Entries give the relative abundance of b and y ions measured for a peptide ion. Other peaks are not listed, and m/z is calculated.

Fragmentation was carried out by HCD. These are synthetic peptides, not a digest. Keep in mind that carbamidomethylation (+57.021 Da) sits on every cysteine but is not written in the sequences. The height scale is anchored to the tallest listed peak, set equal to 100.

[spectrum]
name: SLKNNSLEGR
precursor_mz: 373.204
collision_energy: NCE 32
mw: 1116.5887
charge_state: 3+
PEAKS
- 175.119 (40) (y1)
- 181.095 (3) (y3²⁺)
- 201.123 (12) (b2)
- 232.140 (55) (y2)
- 237.637 (2) (y4²⁺)
- 279.156 (1) (b5²⁺)
- 322.672 (1) (b6²⁺)
- 329.218 (1) (b3)
- 361.183 (100) (y3)
- 443.261 (8) (b4)
- 459.244 (6) (y8²⁺)
- 474.267 (36) (y4)
- 557.304 (15) (b5)
- 561.299 (12) (y5)
- 644.336 (6) (b6)
- 675.342 (5) (y6)
- 789.385 (12) (y7)

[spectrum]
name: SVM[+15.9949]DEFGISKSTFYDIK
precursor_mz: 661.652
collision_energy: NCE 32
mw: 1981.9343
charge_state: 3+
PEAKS
- 147.113 (63) (y1)
- 187.108 (60) (b2)
- 260.197 (100) (y2)
- 334.143 (11) (b3)
- 375.224 (14) (y3)
- 449.170 (14) (b4)
- 501.269 (4) (y8²⁺)
- 538.287 (16) (y4)
- 544.785 (8) (y9²⁺)
- 601.327 (5) (y10²⁺)
- 629.838 (19) (y11²⁺)
- 685.356 (14) (y5)
- 703.372 (27) (y12²⁺)
- 767.893 (15) (y13²⁺)
- 786.403 (14) (y6)
- 825.406 (33) (y14²⁺)
- 873.435 (35) (y7)
- 898.924 (54) (y15²⁺)
- 1001.530 (10) (y8)
- 1088.562 (35) (y9)
- 1201.646 (5) (y10)
- 1258.668 (16) (y11)
- 1405.736 (6) (y12)

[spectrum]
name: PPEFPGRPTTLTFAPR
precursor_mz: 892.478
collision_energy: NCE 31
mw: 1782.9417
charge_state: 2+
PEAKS
- 175.119 (68) (y1)
- 195.113 (10) (b2)
- 272.172 (16) (y2)
- 324.155 (9) (b3)
- 471.224 (16) (b4)
- 657.370 (28) (y12²⁺)
- 721.377 (16) (b13²⁺)
- 730.904 (100) (y13²⁺)
- 756.896 (19) (b14²⁺)
- 781.399 (15) (b7)
- 795.425 (32) (y14²⁺)
- 843.952 (31) (y15²⁺)
- 1003.557 (45) (y9)
- 1512.785 (19) (b14)

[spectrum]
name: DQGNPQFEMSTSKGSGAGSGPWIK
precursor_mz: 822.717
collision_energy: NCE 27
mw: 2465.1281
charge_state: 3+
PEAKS
- 147.113 (9) (y1)
- 244.093 (49) (b2)
- 272.168 (4) (y4²⁺)
- 301.114 (14) (b3)
- 415.157 (17) (b4)
- 512.210 (4) (b5)
- 543.329 (6) (y4)
- 616.325 (7) (y13²⁺)
- 710.365 (10) (y15²⁺)
- 744.404 (9) (y7)
- 775.885 (8) (y16²⁺)
- 815.441 (4) (y8)
- 840.406 (11) (y17²⁺)
- 872.462 (19) (y9)
- 913.941 (30) (y18²⁺)
- 959.495 (3) (y10)
- 977.970 (6) (y19²⁺)
- 1016.516 (17) (y11)
- 1026.496 (100) (y20²⁺)
- 1083.518 (5) (y21²⁺)
- 1103.977 (12) (b22²⁺)
- 1112.029 (30) (y22²⁺)
- 1144.611 (3) (y12)
- 1231.643 (3) (y13)
- 1419.723 (6) (y15)

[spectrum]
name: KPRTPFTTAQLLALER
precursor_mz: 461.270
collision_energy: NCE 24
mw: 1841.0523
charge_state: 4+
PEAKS
- 175.119 (3) (y1)
- 209.126 (1) (y3²⁺)
- 244.645 (3) (y4²⁺)
- 301.187 (6) (y5²⁺)
- 304.162 (7) (y2)
- 357.729 (1) (y6²⁺)
- 364.216 (1) (b6²⁺)
- 376.877 (7) (b10³⁺)
- 414.572 (2) (b11³⁺)
- 414.740 (1) (b7²⁺)
- 417.246 (23) (y3)
- 452.266 (2) (b12³⁺)
- 465.264 (5) (b8²⁺)
- 475.945 (1) (b13³⁺)
- 488.283 (91) (y4)
- 500.782 (26) (b9²⁺)
- 564.812 (100) (b10²⁺)
- 601.367 (31) (y5)
- 621.354 (91) (b11²⁺)
- 677.896 (10) (b12²⁺)
- 713.414 (4) (b13²⁺)
- 714.451 (8) (y6)
- 828.473 (1) (b7)
- 1000.557 (2) (b9)
- 1128.616 (1) (b10)

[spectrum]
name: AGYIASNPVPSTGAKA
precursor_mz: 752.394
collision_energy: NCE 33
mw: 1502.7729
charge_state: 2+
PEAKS
- 129.066 (1) (b2)
- 218.150 (6) (y2)
- 289.187 (1) (y3)
- 292.129 (49) (b3)
- 346.208 (5) (y4)
- 405.213 (11) (b4)
- 447.256 (7) (y5)
- 476.250 (5) (b5)
- 534.288 (3) (y6)
- 563.282 (2) (b6)
- 631.341 (100) (y7)
- 677.325 (2) (b7)
- 730.409 (4) (y8)
- 774.378 (1) (b8)
- 827.462 (48) (y9)
- 873.446 (1) (b9)
- 941.505 (10) (y10)
- 1028.537 (19) (y11)
- 1099.574 (23) (y12)
- 1212.658 (3) (y13)